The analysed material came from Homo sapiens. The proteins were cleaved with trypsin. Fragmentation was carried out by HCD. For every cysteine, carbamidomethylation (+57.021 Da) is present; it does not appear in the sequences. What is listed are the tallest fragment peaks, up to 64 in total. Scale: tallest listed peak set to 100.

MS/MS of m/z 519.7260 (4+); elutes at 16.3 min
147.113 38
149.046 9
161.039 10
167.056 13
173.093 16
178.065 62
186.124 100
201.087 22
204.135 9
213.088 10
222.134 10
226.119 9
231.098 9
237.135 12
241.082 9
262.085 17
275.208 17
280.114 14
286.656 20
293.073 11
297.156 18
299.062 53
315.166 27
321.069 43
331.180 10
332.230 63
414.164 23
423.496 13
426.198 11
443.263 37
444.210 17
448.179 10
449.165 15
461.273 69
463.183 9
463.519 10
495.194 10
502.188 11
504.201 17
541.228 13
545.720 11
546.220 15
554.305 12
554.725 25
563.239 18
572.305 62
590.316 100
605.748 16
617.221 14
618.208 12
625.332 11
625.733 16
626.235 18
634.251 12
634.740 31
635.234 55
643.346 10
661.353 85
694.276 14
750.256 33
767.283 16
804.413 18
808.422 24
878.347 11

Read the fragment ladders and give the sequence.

Since the precursor at m/z 519.7260 has charge 4+, its neutral mass is 2074.875 Da.

y ions in order from the C-terminus, measured from water plus a proton (19.018):
y1 147.113: +128.095 = K
y2 275.208: +128.095 = K
y3 332.230: +57.022 = G
y4 461.273: +129.043 = E
y5 590.316: +129.043 = E
y6 661.353: +71.037 = A
y7 808.422: +147.069 = F
Last y ion to MH+: 1267.46 = residues left unassigned

b ions read from the N-terminal end; the starting point is a proton (1.007):
b2 321.069: +320.062 = possibly C(+57.02) + C(+57.02)
b3 449.165: +128.096 = K
b? 635.234: +186.069 = possibly W, or A + D, or E + G (order not shown)
b? 750.256: +115.022 = D
b? 878.347: +128.091 = K

Across the two ladders, b 878.347 to the complement of y 808.422: 390.12 = residues left unassigned

Result: [gap 320.062]K[gap 186.069]DK[gap 390.12]FAEEGKK, incomplete where a mass is shown.

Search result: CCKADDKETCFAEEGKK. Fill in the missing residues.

320.062 = C[Carbamidomethyl]C[Carbamidomethyl] (calculated 320.061)
186.069 = AD (calculated 186.064)
390.12 = ETC[Carbamidomethyl] (calculated 390.121)
Calculated mass 2074.876 Da; observed 2074.875 Da.

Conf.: secure
What each peak is: y1 = 147.113, internal-AE-CO = 173.093, internal-GK = 186.124, internal-AE = 201.087, internal-ET-H2O = 213.088, y4-H2O(2+) = 222.134, internal-ET = 231.098, internal-TC = 262.085, y2 = 275.208, y5-H2O(2+) = 286.656, a2 = 293.073, internal-KAD = 315.166, b2 = 321.069, y6(2+) = 331.180, y3 = 332.230, b10(3+) = 423.496, y4-H2O = 443.263, internal-EEGK = 444.210, b3 = 449.165, y4 = 461.273, b8-H2O(2+) = 495.194, b4-H2O = 502.188, b8(2+) = 504.201, b9-H2O(2+) = 545.720, b9-H2O(2+) iso1 = 546.220, b9(2+) = 554.725, y5-H2O = 572.305, y5 = 590.316, b5-H2O = 617.221, b5-NH3 = 618.208, b10-H2O(2+) = 625.733, b10-H2O(2+) iso1 = 626.235, b10(2+) = 634.740, b5 = 635.234, y6-H2O = 643.346, y6 = 661.353, b6 = 750.256, y7 = 808.422, b7 = 878.347